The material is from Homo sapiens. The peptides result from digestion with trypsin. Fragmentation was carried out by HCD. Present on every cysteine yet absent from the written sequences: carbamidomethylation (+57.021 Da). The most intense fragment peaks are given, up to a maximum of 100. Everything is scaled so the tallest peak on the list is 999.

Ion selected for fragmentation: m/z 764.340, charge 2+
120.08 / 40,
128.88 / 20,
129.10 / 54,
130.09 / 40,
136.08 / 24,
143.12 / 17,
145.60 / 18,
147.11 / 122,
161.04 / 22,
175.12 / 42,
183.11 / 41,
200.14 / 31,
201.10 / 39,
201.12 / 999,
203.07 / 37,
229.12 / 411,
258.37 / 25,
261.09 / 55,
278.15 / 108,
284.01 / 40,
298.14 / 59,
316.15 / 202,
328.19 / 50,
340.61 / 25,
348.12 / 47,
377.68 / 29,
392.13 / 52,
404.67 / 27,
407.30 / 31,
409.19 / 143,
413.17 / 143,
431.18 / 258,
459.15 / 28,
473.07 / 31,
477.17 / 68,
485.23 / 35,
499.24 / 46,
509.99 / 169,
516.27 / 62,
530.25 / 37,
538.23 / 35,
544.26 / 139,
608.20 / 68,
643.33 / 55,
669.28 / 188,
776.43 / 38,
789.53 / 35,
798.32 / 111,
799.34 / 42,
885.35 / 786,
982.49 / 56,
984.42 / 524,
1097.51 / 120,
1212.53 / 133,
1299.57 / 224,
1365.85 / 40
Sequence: DLSDLVSEMEMMK (0.99)
Mods: none | Theoretical neutral mass: 1526.6667 Da | Order taken from the database: D1-L2
Peaks accounted for:
| m/z | ion |
|---|---|
| 129.10 | y1-H2O |
| 130.09 | y1-NH3 |
| 147.11 | y1 |
| 201.12 | a2 |
| 203.07 | internal-SD |
| 229.12 | b2 |
| 261.09 | internal-EM |
| 278.15 | y2 |
| 298.14 | b3-H2O |
| 316.15 | b3 |
| 328.19 | internal-DLV |
| 348.12 | internal-SEM |
| 392.13 | internal-MEM |
| 409.19 | y3 |
| 413.17 | b4-H2O |
| 431.18 | b4 |
| 477.17 | internal-SEME |
| 516.27 | a5 |
| 538.23 | y4 |
| 544.26 | b5 |
| 643.33 | b6 |
| 669.28 | y5 |
| 798.32 | y6 |
| 885.35 | y7 |
| 984.42 | y8 |
| 1097.51 | y9 |
| 1212.53 | y10 |
| 1299.57 | y11 |